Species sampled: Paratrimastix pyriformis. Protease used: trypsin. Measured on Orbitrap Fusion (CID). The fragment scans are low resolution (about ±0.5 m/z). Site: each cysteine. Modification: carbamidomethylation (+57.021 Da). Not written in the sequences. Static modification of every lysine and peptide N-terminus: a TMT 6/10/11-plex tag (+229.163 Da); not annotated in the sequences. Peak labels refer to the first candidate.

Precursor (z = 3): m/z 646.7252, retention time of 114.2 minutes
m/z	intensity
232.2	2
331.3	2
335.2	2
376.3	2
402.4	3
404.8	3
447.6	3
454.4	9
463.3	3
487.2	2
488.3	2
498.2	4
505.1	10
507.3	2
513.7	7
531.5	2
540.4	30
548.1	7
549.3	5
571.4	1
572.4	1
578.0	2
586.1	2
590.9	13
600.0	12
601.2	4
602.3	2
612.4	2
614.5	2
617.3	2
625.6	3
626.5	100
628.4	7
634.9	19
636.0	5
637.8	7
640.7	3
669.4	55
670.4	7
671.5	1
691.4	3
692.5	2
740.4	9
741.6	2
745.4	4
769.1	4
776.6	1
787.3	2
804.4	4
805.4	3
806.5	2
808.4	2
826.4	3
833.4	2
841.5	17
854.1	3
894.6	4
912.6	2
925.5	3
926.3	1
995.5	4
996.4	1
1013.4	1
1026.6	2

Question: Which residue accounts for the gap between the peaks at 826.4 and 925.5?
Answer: Here the gap is 99.1, a match for valine (V) with its residue mass of 99.1.

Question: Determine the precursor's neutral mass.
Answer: Neutral mass = 3 × (m/z − 1.00728) = 1937.154 Da.

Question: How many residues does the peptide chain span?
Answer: Peptide length = 18 residues.

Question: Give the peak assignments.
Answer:
- y4, 402.4
- y7, 669.4
- y7 2+, 335.2
- y8, 740.4
- y9, 841.5
- y10, 912.6
- y11 2+, 507.3
- b4, 628.4
- b6, 826.4
- b7, 925.5
- b10 2+, 600.0
- b14 2+, 769.1
- b15 2+, 804.4
- b16 2+, 854.1
- b6-H2O, 808.4
- b9-H2O 2+, 540.4
- b10-H2O 2+, 590.9
- b11-H2O 2+, 626.5
- y7 13C, 670.4
- b7 13C, 926.3

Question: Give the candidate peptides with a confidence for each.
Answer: VVVTPTVTATAPGLAVGR
Probability: 0.99

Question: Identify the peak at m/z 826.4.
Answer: At m/z 826.4: b6, corresponding to the first 6 residues (VVVTPT), charge 1+.

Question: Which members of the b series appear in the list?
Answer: b4, b6, b7, b10, b14, b15 and b16.

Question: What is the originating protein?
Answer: Uncharacterized protein (PAPYR_4590, A0ABQ8UPS3), residues 275 to 292.